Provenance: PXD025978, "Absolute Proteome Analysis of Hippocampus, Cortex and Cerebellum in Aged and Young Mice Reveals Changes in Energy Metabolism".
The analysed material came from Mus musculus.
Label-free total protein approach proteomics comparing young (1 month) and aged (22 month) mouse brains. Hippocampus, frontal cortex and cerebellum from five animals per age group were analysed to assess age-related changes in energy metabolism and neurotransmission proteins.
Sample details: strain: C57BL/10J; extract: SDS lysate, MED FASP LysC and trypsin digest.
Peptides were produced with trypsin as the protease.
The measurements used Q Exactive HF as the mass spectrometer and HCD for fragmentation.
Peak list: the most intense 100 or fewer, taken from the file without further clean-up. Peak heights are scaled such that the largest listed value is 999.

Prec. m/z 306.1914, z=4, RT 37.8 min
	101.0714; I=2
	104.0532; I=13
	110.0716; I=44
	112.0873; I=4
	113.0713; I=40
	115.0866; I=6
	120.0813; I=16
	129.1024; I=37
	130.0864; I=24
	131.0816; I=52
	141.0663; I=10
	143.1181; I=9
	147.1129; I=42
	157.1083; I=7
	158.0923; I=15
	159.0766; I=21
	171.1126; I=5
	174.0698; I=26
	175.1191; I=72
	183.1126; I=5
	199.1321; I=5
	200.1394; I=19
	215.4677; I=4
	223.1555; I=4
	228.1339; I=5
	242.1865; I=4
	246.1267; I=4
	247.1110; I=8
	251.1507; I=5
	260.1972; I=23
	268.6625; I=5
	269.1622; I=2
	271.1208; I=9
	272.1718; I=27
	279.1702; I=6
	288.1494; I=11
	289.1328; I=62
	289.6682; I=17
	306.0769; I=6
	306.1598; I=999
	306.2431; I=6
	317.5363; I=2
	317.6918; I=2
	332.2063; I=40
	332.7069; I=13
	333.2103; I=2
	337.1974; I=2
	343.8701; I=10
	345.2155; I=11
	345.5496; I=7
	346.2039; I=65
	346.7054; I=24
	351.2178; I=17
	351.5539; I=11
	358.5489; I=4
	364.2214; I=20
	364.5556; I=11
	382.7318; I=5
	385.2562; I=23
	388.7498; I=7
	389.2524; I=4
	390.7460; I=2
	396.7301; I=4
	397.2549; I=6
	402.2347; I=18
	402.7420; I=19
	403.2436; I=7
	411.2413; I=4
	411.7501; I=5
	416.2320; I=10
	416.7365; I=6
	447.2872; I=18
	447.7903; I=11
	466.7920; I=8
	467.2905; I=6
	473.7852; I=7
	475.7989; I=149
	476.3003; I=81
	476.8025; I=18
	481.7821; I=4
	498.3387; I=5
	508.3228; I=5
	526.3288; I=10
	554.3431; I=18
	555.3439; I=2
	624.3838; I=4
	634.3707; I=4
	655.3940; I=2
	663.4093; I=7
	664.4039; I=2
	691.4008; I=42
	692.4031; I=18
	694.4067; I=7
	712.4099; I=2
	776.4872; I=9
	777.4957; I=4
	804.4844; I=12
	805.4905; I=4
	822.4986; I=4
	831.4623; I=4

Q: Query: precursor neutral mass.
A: M = (m/z − 1.00728) × 4 = 1220.736 Da.

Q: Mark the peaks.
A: 147.11 (y1) | 260.20 (y2) | 397.25 (y3) | 199.13 (y3++) | 624.38 (y6) | 390.75 (y7++) | 447.29 (y8++) | 475.80 (y9++) | 317.54 (y9+++) | 526.33 (y10++) | 351.22 (y10+++) | 171.11 (b2) | 481.78 (b10++) | 129.10 (y1-H2O) | 130.09 (y1-NH3) | 242.19 (y2-H2O) | 268.66 (y5-NH3++) | 143.12 (a2) | 228.13 (AGV internal) | 110.07 (imm H) | 112.09 (imm R-NH3) | 269.16 (y5-NH3++ 13C) | 351.55 (y10+++ 13C) | 447.79 (y8++ 13C) | 476.30 (y9++ 13C) | 476.80 (y9++ 13C2)

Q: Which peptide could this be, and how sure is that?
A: LGTGLRAGVHIK
ID confidence: high, 99%

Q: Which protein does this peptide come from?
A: Creatine kinase U-type, mitochondrial (Ckmt1, P30275), residues 321 to 332 (not unique: other genes encoding it, 1).

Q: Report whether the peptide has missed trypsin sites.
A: 1 skipped, after R6.

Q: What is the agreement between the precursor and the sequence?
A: Calculated m/z 306.1911 implies an error of +0.9 ppm.